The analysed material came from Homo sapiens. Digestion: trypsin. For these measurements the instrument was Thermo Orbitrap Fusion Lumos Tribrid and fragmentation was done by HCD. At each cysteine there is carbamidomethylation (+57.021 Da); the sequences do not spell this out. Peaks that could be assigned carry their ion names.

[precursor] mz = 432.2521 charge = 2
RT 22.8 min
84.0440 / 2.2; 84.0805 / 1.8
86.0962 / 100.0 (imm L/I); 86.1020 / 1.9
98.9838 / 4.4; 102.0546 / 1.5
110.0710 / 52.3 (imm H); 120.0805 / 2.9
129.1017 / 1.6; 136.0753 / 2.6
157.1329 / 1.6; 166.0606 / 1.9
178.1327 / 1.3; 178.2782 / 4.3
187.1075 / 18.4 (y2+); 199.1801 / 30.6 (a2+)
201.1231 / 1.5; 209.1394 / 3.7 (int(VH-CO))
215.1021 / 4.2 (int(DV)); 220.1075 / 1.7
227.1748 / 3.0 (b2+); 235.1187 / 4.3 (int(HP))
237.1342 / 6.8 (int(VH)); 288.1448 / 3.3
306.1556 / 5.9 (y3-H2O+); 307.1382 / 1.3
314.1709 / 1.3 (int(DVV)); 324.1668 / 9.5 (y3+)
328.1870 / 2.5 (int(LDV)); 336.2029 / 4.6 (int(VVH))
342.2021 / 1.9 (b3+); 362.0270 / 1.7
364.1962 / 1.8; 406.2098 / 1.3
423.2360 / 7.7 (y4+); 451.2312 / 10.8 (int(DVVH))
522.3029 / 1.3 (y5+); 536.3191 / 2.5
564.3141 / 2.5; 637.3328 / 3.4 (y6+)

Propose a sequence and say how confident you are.
LLDVVHPA
Estimated confidence: 0.98
Could also be: none

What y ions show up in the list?
y2, y3, y4, y5 and y6.

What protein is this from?
T-complex protein 1 subunit eta (CCT7, Q99832), residues 68 to 75.

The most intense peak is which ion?
The peak at m/z 86.0962 is the ion imm L/I, which here means the immonium ion of leucine or isoleucine.